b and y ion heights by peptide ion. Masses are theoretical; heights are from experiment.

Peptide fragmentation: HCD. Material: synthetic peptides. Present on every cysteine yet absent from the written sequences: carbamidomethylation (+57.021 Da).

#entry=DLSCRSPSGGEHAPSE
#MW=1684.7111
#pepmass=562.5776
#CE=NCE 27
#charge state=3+
m/z  Relative  Annotation
148.060  140  y_1
229.118  190  b_2
235.092  40  y_2
316.150  30  b_3
332.145  220  y_3
360.161  10  b_6^2+
403.182  40  y_4
408.687  10  b_7^2+
484.209  30  y_10^2+
540.241  20  y_5
605.776  30  y_12^2+
632.282  10  b_5
642.275  50  b_12^2+
669.284  20  y_6
677.794  60  b_13^2+
685.791  140  y_13^2+
719.314  40  b_6
726.305  30  y_7
729.307  999  y_14^2+
769.836  60  b_15^2+
783.327  60  y_8
870.359  30  y_9
967.412  20  y_10
//

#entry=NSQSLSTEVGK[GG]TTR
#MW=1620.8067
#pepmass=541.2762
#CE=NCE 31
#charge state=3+
m/z  Relative  Annotation
175.119  90  y_1
202.082  160  b_2
276.167  60  y_2
310.180  90  y_4^2+
330.141  70  b_3
338.690  150  y_5^2+
377.214  220  y_3
388.225  190  y_6^2+
417.173  40  b_4
452.746  40  y_7^2+
503.270  150  y_8^2+
546.786  220  y_9^2+
603.328  80  y_10^2+
619.352  120  y_4
623.307  20  b_11^2+
646.844  150  y_11^2+
676.374  999  y_5
710.873  30  y_12^2+
754.389  50  y_13^2+
775.442  509  y_6
847.379  30  b_8
904.485  230  y_7
1005.532  140  y_8
1092.564  220  y_9
1205.648  40  y_10
//

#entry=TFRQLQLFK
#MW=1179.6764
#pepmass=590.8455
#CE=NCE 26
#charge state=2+
m/z  Relative  Annotation
147.113  500  y_1
249.123  48  b_2
294.181  660  y_2
387.716  242  b_6^2+
405.224  64  b_3
407.265  226  y_3
444.259  242  b_7^2+
466.787  48  y_7^2+
517.793  64  b_8^2+
533.283  48  b_4
535.324  81  y_4
540.322  48  y_8^2+
646.367  177  b_5
648.408  16  y_5
774.426  580  b_6
776.466  64  y_6
887.510  999  b_7
932.568  64  y_7
1034.578  693  b_8
//

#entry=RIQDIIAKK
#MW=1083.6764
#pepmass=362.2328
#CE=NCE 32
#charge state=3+
m/z  Relative  Annotation
147.113  130  y_1
199.629  30  b_3^2+
230.168  20  y_4^2+
270.192  190  b_2
275.208  140  y_2
346.245  220  y_3
398.251  160  b_3
459.329  240  y_4
513.278  999  b_4
572.413  20  y_5
626.362  100  b_5
//